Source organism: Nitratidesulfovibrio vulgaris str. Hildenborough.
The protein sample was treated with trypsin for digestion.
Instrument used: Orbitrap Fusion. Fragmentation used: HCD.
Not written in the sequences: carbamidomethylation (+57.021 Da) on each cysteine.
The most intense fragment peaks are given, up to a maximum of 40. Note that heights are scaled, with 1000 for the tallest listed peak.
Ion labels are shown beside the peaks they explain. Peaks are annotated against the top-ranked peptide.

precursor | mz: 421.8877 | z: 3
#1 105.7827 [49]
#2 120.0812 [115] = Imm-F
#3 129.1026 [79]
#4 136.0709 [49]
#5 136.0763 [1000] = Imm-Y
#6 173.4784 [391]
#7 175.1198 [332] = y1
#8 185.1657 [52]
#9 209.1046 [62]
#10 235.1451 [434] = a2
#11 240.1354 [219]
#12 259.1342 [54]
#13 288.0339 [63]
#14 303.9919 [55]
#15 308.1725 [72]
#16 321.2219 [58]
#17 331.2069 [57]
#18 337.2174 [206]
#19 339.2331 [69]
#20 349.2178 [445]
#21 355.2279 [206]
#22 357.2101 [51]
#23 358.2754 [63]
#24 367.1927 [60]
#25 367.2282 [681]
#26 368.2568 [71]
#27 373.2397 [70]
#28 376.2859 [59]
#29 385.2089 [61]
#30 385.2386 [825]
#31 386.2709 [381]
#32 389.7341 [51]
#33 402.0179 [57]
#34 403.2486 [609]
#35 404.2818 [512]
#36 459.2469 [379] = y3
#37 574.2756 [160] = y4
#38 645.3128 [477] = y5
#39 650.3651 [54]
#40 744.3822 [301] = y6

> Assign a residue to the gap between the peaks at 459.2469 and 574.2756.
Spacing 115.0287 -> aspartate (D), residue mass 115.0269.

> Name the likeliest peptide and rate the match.
YVGSLVADFHR - secure

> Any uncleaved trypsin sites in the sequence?
Missed cleavages: none.

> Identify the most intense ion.
The m/z 136.0763 peak is Imm-Y, meaning the immonium ion of tyrosine.